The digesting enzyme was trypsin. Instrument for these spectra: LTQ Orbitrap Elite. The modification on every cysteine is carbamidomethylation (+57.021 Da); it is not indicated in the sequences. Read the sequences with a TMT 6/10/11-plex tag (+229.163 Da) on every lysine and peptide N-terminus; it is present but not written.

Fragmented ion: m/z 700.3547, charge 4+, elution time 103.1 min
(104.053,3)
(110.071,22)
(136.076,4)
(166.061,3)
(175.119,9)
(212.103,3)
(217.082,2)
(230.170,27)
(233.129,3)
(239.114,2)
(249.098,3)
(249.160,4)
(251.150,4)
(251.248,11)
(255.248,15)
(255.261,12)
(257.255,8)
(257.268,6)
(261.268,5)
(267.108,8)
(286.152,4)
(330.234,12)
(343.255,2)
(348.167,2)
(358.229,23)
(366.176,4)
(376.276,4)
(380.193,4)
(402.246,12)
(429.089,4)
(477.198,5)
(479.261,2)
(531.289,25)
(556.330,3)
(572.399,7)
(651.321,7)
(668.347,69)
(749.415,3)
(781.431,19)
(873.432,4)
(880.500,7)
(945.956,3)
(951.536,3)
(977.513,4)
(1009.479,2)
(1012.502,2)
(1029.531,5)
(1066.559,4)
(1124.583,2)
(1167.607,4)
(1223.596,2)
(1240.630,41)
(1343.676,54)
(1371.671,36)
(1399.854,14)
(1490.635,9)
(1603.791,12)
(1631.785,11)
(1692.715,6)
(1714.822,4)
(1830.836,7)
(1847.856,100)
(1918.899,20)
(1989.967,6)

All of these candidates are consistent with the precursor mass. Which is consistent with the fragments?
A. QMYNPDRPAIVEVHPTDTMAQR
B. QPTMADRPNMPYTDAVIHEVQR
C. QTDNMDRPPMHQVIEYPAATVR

B, peptide QPTMADRPNMPYTDAVIHEVQR. Tally of matched b and y ions: 2 for A, 19 for B and 2 for C.

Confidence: 99%
Marked peaks: 104.053 (immonium M), 110.071 (immonium H), 136.076 (immonium Y), 175.119 (y1), 212.103 (int. PN), 217.082 (int. TD), 230.170 (whole tag), 239.114 (int. HE-CO), 249.098 (int. HE-H2O), 251.150 (int. IH), 267.108 (int. HE), 286.152 (y2-NH3), 330.234 (a1), 348.167 (int. HEV-H2O), 358.229 (b1), 366.176 (int. HEV), 380.193 (int. IHE), 402.246 (y3), 477.198 (int. PYTD), 479.261 (int. VIHE), 531.289 (y4), 556.330 (b3), 651.321 (y5-NH3), 668.347 (y5), 781.431 (y6), 873.432 (b6), 880.500 (y7), 951.536 (y8), 1009.479 (b16^2), 1012.502 (b7-NH3), 1029.531 (b7), 1066.559 (y9), 1167.607 (y10), 1223.596 (b9-NH3), 1240.630 (b9), 1343.676 (a10), 1371.671 (b10), 1603.791 (a12), 1631.785 (b12), 1714.822 (b13-H2O), 1830.836 (b14-NH3), 1847.856 (b14), 1918.899 (b15)